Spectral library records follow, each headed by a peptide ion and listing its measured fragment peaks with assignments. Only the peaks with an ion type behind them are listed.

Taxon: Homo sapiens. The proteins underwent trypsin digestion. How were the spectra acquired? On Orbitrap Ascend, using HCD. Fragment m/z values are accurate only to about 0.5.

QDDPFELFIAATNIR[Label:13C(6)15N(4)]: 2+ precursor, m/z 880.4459
185.1 <1.000> <y1>
226.1 <0.458> <b2-H2O>
298.2 <0.452> <y2>
341.1 <0.725> <b3-H2O>
438.3 <0.439> <b4-H2O>
655.4 <0.574> <y6>
768.5 <0.774> <y7>
871.5 <0.786> <precursor-H2O++>
915.6 <0.869> <y8>
1028.6 <0.520> <y9>
1401.8 <0.455> <y12>
Confidence in the match: high

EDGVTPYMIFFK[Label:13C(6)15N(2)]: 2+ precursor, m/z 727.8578
136.0 <0.162> <Y immonium>
155.1 <0.100> <y1>
217.1 <0.078> <a2>
227.0 <0.322> <b2-H2O>
245.0 <0.069> <b2>
284.1 <0.119> <b3-H2O>
302.1 <0.281> <b3 or y2>
373.1 <0.138> <a4>
383.1 <0.109> <b4-H2O>
449.3 <0.272> <y3>
477.3 <0.318> <y7++>
484.2 <0.167> <b5-H2O>
562.3 <0.122> <y4>
568.4 <0.067> <y9-H2O++>
693.4 <0.104> <y5>
856.5 <0.087> <y6>
953.6 <1.000> <y7>
1054.6 <0.519> <y8>
1210.6 <0.063> <y10>
Confidence in the match: high

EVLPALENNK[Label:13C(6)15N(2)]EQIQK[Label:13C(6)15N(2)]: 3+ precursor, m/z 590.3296
155.1 <0.071> <y1>
201.1 <0.469> <a2>
211.2 <0.097> <b2-H2O>
229.1 <0.255> <b2>
342.2 <0.086> <b3>
507.4 <0.131> <y4-NH3>
524.5 <0.154> <y4>
559.3 <0.084> <b10++>
630.4 <0.302> <y10++>
653.4 <0.186> <y5>
665.8 <0.311> <y11++>
714.4 <1.000> <y12++>
770.9 <0.235> <y13++>
789.5 <0.117> <y6>
866.5 <0.104> <b8>
1017.6 <0.080> <y8>
1146.7 <0.124> <y9>
Confidence in the match: high

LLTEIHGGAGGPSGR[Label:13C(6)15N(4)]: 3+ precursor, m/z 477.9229
167.1 <0.081> <y1-H2O>
185.2 <0.121> <y1>
199.1 <0.415> <a2>
227.2 <0.117> <b2>
408.2 <0.078> <y4-H2O>
431.7 <0.808> <y10++>
483.3 <0.076> <y5>
488.2 <0.198> <y11++>
540.3 <0.133> <y6>
603.3 <0.461> <y13++>
611.3 <0.052> <y7>
650.8 <0.098> <y14-H2O++>
659.9 <0.157> <y14++>
668.5 <0.229> <y8>
725.4 <1.000> <y9>
726.5 <0.333> <y9 M+1>
862.5 <0.330> <y10>
975.7 <0.064> <y11>
Confidence in the match: high

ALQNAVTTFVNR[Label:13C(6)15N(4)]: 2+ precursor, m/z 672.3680
157.1 <0.199> <a2>
185.1 <0.188> <y1 or b2>
296.1 <0.060> <b3-NH3>
299.2 <0.092> <y2>
313.2 <0.082> <b3>
398.3 <0.091> <y3>
410.3 <0.074> <b4-NH3>
427.2 <0.080> <b4>
481.3 <0.093> <b5-NH3>
498.3 <0.161> <b5>
545.4 <0.158> <y4>
646.4 <0.255> <y5>
729.4 <0.071> <y6-H2O>
747.5 <1.000> <y6>
748.4 <0.043> <y6 M+1>
846.5 <0.766> <y7>
917.6 <0.362> <y8>
1014.6 <0.063> <y9-NH3>
1031.6 <0.690> <y9>
1142.6 <0.127> <b11-NH3 or y10-NH3>
1159.7 <0.150> <y10 or b11>
Confidence in the match: high

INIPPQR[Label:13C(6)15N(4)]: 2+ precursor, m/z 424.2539
167.1 <0.079> <y1-H2O>
185.1 <0.427> <y1>
200.1 <0.133> <a2>
211.0 <0.087> <b2-NH3>
228.1 <0.216> <b2>
254.1 <0.087> <y4++>
341.2 <0.074> <b3>
392.2 <0.068> <y3-H2O>
410.3 <0.134> <y3>
507.4 <0.576> <y4>
620.5 <0.261> <y5>
645.4 <0.077> <b6-H2O>
663.4 <0.918> <b6>
734.4 <1.000> <y6>
Confidence in the match: high